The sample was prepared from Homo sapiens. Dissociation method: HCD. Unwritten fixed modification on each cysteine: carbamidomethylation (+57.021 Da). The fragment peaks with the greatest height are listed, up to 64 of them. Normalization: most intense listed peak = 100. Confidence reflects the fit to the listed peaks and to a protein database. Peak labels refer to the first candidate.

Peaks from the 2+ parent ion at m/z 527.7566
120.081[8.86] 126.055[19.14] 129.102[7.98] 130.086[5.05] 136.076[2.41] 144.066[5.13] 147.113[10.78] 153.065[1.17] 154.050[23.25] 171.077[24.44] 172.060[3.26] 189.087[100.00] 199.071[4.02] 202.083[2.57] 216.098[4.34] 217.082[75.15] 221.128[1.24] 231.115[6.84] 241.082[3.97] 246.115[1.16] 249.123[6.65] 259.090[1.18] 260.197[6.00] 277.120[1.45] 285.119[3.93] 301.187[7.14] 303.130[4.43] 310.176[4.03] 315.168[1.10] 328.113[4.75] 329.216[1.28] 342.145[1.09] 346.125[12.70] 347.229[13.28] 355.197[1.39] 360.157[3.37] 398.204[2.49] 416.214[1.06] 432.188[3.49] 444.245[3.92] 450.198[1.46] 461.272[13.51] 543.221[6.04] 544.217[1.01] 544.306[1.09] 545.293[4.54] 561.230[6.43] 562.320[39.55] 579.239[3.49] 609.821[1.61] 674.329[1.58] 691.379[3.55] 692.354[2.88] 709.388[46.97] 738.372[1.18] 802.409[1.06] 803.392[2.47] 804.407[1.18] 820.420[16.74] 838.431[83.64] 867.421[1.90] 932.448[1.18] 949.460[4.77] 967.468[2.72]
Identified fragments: 189.087 is a2 | 838.431 is y7 | 217.082 is b2 | 709.388 is y6 | 562.320 is y5 | 820.420 is y7-H2O | 461.272 is y4 | 347.229 is y3 | 346.125 is b3 | 147.113 is y1 | 120.081 is imm. F | 129.102 is y1-H2O | 231.115 is int FT-H2O | 249.123 is int FT | 260.197 is y2 | 130.086 is y1-NH3 | 949.460 is y8-H2O | 328.113 is b3-H2O | 545.293 is y5-NH3 | 303.130 is int TNS | 216.098 is int TN | 199.071 is b2-H2O | 285.119 is int TNS-H2O | 444.245 is y4-NH3 | 691.379 is y6-H2O | 967.468 is y8 | 202.083 is int NS | 450.198 is int FTNS | 277.120 is int EF | 355.197 is y6(2+) | 329.216 is y3-H2O | 221.128 is int FT-CO | 315.168 is int NSL | 544.306 is y5-H2O | 416.214 is int TNSL
ID: SEEFTNSLK - 99%
Precursor mass error: +0.8 ppm
Intensity explained: 79%
From protein: SH2 domain-containing protein 4A (SH2D4A, Q9H788)
Location: 118-126
Observed mass: 1053.499 Da